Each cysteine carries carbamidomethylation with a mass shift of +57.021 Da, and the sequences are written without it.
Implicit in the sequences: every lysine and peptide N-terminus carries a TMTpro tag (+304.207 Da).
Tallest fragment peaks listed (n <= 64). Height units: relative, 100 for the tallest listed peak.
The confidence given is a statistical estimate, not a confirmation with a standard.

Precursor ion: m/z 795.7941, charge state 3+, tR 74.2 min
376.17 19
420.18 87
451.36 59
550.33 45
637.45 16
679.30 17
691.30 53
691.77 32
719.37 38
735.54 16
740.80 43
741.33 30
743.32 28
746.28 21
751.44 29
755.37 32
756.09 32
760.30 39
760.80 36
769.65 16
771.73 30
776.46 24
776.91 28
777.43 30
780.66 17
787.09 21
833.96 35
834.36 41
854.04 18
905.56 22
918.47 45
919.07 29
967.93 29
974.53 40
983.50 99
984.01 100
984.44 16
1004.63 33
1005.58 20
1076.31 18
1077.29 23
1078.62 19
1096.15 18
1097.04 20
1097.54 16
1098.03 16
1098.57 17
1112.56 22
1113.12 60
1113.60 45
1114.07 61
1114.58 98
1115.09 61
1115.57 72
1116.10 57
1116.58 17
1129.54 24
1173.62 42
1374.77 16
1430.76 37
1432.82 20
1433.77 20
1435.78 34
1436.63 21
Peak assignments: {"y12²⁺": 984.01, "b1": 420.18, "y1": 451.36, "b7²⁺": 691.30, "y2": 550.33, "b11²⁺": 918.47, "b8²⁺": 740.80, "b5": 834.36, "b4": 719.37, "y9²⁺": 833.96, "y6": 1004.63, "b12²⁺": 967.93, "y8²⁺": 776.91, "y5": 905.56, "y6 13C": 1005.58, "b10²⁺": 854.04, "y3": 679.30}
Best hit: DPSDDKDVILEVK
Assignment confidence: high
Molecular formula: C87[13C]21H180N18[15N]6O34; Bonds covered: 8 of 12; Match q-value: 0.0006; Source protein: Peptide chain release factor 1 (prfA, A0A291QG51); Residues: 97-109; Organism: Streptomyces formicae; Residues the ladder does not order: P2-D4, K6-D7

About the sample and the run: The specimen is from Streptomyces formicae. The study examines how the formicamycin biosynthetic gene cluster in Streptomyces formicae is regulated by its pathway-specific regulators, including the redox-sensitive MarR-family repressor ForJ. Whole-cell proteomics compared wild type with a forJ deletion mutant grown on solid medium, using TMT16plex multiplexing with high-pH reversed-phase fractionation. Recorded for this sample: material: whole-cell biomass; medium: SFM agar; time: 5 days growth. Cleaved with trypsin. Which instrument and fragmentation? Orbitrap Eclipse and CID. Low-resolution MS/MS; allow 0.5 m/z on fragment masses.